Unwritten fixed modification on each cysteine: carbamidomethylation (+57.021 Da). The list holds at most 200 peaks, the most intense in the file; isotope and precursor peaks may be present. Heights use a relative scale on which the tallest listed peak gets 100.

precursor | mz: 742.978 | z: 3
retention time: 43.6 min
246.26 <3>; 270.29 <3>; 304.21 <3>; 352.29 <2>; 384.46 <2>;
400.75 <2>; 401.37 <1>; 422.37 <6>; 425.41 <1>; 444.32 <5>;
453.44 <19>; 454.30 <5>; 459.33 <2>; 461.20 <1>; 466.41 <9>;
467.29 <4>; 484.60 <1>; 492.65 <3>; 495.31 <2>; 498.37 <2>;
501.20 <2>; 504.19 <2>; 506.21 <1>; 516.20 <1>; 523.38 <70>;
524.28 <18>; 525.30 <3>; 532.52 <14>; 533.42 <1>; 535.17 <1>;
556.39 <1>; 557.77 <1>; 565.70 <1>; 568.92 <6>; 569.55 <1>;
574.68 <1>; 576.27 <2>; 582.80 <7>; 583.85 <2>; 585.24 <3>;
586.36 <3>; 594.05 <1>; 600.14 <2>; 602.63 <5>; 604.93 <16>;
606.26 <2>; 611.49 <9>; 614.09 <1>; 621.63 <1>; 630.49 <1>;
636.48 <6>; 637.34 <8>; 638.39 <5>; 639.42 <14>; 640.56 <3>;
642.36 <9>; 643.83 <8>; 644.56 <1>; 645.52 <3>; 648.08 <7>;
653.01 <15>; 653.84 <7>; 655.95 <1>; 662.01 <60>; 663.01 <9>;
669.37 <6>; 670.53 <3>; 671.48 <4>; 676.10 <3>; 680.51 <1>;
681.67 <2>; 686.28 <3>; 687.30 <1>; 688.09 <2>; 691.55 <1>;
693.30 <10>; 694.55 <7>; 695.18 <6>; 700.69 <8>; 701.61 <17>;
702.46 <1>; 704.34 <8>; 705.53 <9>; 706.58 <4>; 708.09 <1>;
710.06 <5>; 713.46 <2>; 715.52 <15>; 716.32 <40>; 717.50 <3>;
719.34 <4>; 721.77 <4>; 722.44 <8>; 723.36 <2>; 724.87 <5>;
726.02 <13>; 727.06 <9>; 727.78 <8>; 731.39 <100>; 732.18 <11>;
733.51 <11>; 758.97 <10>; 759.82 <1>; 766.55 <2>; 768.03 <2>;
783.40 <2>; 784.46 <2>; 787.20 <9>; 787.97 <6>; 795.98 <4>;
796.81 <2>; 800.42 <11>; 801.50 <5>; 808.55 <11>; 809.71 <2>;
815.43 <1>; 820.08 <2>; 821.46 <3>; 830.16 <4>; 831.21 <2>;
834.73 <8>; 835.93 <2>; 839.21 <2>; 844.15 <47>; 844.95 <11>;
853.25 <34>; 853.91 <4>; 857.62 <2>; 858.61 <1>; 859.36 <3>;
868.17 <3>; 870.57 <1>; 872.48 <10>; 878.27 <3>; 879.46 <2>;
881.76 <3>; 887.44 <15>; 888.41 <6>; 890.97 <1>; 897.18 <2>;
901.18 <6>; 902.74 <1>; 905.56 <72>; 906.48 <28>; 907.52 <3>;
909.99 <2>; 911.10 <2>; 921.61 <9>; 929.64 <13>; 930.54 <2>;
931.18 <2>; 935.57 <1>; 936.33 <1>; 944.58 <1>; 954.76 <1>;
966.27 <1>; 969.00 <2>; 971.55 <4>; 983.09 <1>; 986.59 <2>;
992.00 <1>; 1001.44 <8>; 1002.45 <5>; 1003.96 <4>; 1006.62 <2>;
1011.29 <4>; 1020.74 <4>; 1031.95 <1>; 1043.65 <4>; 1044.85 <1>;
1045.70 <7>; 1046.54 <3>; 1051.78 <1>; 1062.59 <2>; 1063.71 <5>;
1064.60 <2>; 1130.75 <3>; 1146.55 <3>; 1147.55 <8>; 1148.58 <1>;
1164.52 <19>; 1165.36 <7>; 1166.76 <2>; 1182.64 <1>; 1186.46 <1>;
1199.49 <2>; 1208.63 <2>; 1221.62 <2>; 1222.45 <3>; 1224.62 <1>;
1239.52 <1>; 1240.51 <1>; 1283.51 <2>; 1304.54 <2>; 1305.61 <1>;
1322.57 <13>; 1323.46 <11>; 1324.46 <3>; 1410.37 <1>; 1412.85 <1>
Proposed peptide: M(+15.99)GM(+15.99)GNNYSGGYGTPDGLGGYGR(+14.02), probability 99%
PTMs: oxidation on M1, oxidation on M3 and methylation on R22 | Elemental formula: C92H135N27O34S2 | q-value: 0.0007 | Protein: Heterogeneous nuclear ribonucleoprotein H3 (HNRNPH3, P31942) | Neutral mass: 2225.912 Da
Ions assigned:
246.26	y2
352.29	b3
453.44	y9^2
466.41	y4
523.38	y5
524.28	y5 isotope
532.52	y11^2
604.93	y12-H2O^2
611.49	b12^2
636.48	y6
637.34	b6
638.39	b6 isotope
642.36	y13^2
653.01	b13-H2O^2
662.01	b13^2
701.61	b14-H2O^2
705.53	y15-H2O^2
758.97	b15-H2O^2
795.98	y16^2
800.42	b7
801.50	b7 isotope
808.55	y8
809.71	y8 isotope
844.15	b17-H2O^2 or y17-H2O^2
853.25	y17^2 or b17^2
872.48	b18-H2O^2
887.44	b8
888.41	b8 isotope
905.56	y9
906.48	y9 isotope
929.64	y19-H2O^2
1001.44	b10
1002.45	b10 isotope
1006.62	y10
1063.71	y11
1064.60	y11 isotope
1146.55	b11-H2O
1164.52	b11
1165.36	b11 isotope
1221.62	b12
1304.54	b13-H2O
1305.61	b13-H2O isotope
1322.57	b13
1323.46	b13 isotope

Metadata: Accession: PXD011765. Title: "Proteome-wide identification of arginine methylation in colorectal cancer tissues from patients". Species: Homo sapiens. Pooled tumour tissue lysed in urea, reduced, alkylated, trypsin digested, C18 desalted; PTMScan MMA or ADMA motif antibody enrichment; nanoLC C18 120-min gradient, LTQ Orbitrap Velos top-20 data-dependent CID. The digesting enzyme was trypsin. Fragmentation: CID; instrument: LTQ Orbitrap Velos. MS2 resolution: low (0.5 m/z tolerance).